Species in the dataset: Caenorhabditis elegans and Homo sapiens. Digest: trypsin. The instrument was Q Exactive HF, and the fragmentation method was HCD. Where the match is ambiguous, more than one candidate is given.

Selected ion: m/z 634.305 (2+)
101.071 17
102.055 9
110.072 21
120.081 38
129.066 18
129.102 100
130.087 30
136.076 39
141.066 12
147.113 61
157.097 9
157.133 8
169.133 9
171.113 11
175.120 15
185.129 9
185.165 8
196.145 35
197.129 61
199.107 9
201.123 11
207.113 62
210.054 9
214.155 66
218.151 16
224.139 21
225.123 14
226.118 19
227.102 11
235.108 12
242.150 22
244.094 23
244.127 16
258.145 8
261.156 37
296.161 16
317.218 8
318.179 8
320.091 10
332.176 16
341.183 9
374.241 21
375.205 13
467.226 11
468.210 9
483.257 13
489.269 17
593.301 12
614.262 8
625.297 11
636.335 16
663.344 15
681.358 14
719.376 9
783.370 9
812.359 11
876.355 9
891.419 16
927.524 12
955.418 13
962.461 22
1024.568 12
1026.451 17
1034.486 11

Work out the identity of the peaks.
m/z 147.113: y1
m/z 261.156: y2
m/z 374.241: y3
m/z 489.269: y4
m/z 636.335: y5
m/z 783.370: y6
m/z 955.418: y8
m/z 1026.451: y9
m/z 242.150: b2
m/z 129.102: y1-H2O
m/z 130.087: y1-NH3
m/z 244.127: y2-NH3
m/z 719.376: y6-CH4SO
m/z 891.419: y8-CH4SO
m/z 962.461: y9-CH4SO
m/z 224.139: b2-H2O
m/z 225.123: b2-NH3
m/z 296.161: b3-NH3
m/z 467.226: b5-H2O
m/z 468.210: b5-NH3
m/z 614.262: b6-H2O
m/z 876.355: b8-H2O
m/z 101.071: a1
m/z 214.155: a2
m/z 625.297: precursor-H2O(2+)
m/z 244.094: int AGD
m/z 320.091: int GDM[+15.9949]
m/z 120.081: imm F

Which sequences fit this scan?
QLAGDM[+15.9949]FDLNK [firm]

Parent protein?
Putative phospholipase B-like 3 (Y54F10AM.8, Q9BL07, Caenorhabditis elegans), residues 202 to 212.

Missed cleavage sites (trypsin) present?
The peptide contains none.